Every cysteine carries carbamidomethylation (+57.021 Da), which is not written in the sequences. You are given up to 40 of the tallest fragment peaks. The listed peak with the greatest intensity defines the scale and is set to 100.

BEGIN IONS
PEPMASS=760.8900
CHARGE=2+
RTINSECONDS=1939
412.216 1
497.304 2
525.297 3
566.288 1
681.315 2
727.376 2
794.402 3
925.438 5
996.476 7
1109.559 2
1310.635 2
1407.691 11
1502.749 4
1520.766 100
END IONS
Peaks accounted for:
412.216	b4
497.304	a5
525.297	b5
566.288	y5
681.315	y6
727.376	b7
794.402	y7
925.438	y8
996.476	y9
1109.559	y10
1310.635	y12
1407.691	y13
1520.766	p
What it could be:
  LPSNIAMLDNASFK, 0.99
Elemental formula: C67H109N17O21S | Mass error: -3.3 ppm | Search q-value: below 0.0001 | Species: Periconia digitata | Measured neutral mass: 1519.765 Da

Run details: Sampled organism(s): Periconia digitata. Sample conditions: strain: Y3 (CNCM I-4278); material: mycelium. Digestion enzyme: trypsin. Run on timsTOF Pro.